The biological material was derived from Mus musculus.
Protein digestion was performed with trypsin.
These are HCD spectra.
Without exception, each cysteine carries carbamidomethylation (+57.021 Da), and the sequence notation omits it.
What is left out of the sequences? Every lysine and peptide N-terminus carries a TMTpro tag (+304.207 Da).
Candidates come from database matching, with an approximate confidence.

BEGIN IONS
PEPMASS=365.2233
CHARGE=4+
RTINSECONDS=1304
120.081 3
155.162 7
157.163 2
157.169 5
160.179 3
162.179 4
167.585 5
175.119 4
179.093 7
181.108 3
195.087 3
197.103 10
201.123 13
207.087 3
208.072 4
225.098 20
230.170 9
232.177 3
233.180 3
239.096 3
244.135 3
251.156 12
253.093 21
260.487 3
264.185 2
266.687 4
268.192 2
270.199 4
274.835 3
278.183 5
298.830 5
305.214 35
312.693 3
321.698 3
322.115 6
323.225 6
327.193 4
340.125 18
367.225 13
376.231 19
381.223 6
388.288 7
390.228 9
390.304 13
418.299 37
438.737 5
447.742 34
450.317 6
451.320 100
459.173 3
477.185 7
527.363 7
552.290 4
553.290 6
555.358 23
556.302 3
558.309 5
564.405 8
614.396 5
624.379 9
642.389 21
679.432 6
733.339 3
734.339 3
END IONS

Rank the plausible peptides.
LHSHDIK
Certainty: almost certain, 99%
Other candidates: none found

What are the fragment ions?
197.10: int(HS-CO)
207.09: int(HS-H2O)
225.10: int(HS)
253.09: int(HD)
260.49: b4³⁺
278.18: b2²⁺
298.83: b5³⁺
305.21: whole tag
312.69: b3-H2O²⁺
321.70: b3²⁺
322.12: int(SHD-H2O)
340.13: int(SHD)
381.22: b4-H2O²⁺
390.23: b4²⁺
390.30: a1
418.30: b1
438.74: b5-H2O²⁺
447.74: b5²⁺
451.32: y1
477.19: int(HSHD)
527.36: a2
555.36: b2
564.41: y2
614.40: a3
624.38: b3-H2O
642.39: b3
679.43: y3